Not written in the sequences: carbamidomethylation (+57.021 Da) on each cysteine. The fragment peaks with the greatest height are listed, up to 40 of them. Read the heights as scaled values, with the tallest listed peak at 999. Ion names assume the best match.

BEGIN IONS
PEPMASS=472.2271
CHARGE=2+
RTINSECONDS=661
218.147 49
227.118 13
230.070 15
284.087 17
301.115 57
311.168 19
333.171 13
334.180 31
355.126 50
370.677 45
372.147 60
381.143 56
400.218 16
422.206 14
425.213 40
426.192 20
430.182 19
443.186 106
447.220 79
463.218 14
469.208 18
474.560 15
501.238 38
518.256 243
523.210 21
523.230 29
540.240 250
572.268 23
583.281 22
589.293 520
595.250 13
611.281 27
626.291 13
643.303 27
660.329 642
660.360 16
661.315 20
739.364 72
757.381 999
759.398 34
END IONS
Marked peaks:
218.147 y(2)
333.171 y(3)
447.220 y(4)
518.256 y(5)
589.293 y(6)
660.329 y(7)
757.381 y(8)
426.192 b(5)
611.281 b(7)
501.238 y(5)-NH3
572.268 y(6)-NH3
643.303 y(7)-NH3
739.364 y(8)-H2O
370.677 y(8)-NH3^2+
583.281 a(7)
463.218 precursor-H2O^2+
301.115 int. AND
311.168 int. PAAA
372.147 int. AAND
425.213 int. PAAAN
540.240 int. PAAAND
Best match: GEPAAANDAK 99%
Elemental formula: C38H62N12O16
Theoretical neutral mass: 942.4407 Da
Mass error: -1.1 ppm
Explained intensity: 86%
Bonds covered: 7 of 9
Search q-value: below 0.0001
Protein's organism: Caulobacter vibrioides
Precursor neutral mass: 942.440 Da
Stretches of unproven order: G1-E2, A9-K10

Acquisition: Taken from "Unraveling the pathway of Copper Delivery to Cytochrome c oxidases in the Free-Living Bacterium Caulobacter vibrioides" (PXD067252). Material from Caulobacter vibrioides NA1000 was analysed. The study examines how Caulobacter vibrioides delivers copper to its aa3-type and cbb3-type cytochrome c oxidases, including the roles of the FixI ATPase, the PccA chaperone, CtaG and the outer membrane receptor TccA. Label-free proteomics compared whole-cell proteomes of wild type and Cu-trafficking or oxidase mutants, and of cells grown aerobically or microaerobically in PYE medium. Experimental condition: strain: NA1000; material: whole cells. Enzymatic digestion was performed using trypsin. Measured on timsTOF Pro.